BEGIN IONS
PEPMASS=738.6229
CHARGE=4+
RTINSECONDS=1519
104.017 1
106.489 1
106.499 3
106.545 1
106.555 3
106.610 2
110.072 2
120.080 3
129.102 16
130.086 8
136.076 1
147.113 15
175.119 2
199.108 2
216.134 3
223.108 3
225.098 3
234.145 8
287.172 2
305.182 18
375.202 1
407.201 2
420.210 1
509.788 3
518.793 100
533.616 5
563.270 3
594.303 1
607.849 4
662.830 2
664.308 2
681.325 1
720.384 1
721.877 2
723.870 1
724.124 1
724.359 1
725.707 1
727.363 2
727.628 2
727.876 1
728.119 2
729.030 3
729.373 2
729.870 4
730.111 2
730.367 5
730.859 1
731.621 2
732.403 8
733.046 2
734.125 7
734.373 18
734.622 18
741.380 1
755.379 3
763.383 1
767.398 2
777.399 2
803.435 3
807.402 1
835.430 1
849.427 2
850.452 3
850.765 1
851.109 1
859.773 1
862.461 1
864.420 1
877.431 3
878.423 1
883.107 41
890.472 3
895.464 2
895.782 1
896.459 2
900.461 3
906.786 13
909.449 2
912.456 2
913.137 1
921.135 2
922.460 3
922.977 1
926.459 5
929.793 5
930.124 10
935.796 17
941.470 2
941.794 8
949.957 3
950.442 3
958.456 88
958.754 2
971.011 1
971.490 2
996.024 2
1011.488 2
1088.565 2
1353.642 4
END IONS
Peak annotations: 110.072 imm H, 120.080 imm F, 129.102 y1-H2O, 130.086 y1-NH3, 136.076 imm Y, 147.113 y1, 216.134 y2-H2O, 223.108 a2, 234.145 y2, 287.172 y3-H2O, 305.182 y3, 375.202 y7-H2O(2+), 407.201 b3, 420.210 y4, 509.788 y9-H2O(2+), 518.793 y9(2+), 533.616 y14(3+), 664.308 b5, 721.877 y13(2+), 725.707 y19(3+), 729.030 b18(3+), 734.125 parent-H2O(4+), 734.373 parent-NH3(4+), 734.622 parent-NH3(4+) M+1, 755.379 b12(2+), 763.383 y20(3+), 767.398 y7, 777.399 b6, 864.420 b7, 883.107 b22(3+), 906.786 b23(3+), 912.456 y16-H2O(2+), 935.796 b24(3+), 949.957 b16-NH3(2+), 958.456 b16(2+), 971.011 y17(2+), 1011.488 b8, 1353.642 b11
Possible peptides:
* SYREQISFVQDRPGHDLRYAIDASK 99%
PTMs: none | Elemental formula: C129H199N39O41 | Monoisotopic mass: 2950.4686 Da | Mass error: -2.1 ppm | Intensity explained: 74% | Backbone bonds with an ion: 13 of 24 | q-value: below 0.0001 | Measured neutral mass: 2950.462 Da

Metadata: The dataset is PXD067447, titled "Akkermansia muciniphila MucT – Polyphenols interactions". Source species: Akkermansia muciniphila ATCC BAA-835. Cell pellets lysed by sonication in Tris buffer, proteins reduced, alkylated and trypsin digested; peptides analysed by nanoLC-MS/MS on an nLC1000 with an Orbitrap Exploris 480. Conditions of this sample: strain: MucT (ATCC BAA-835); material: cells; medium: basal medium; treatment: vehicle control; time: 12 h. Proteolytic enzyme: trypsin. Instrument and fragmentation method: Orbitrap Exploris 480, HCD.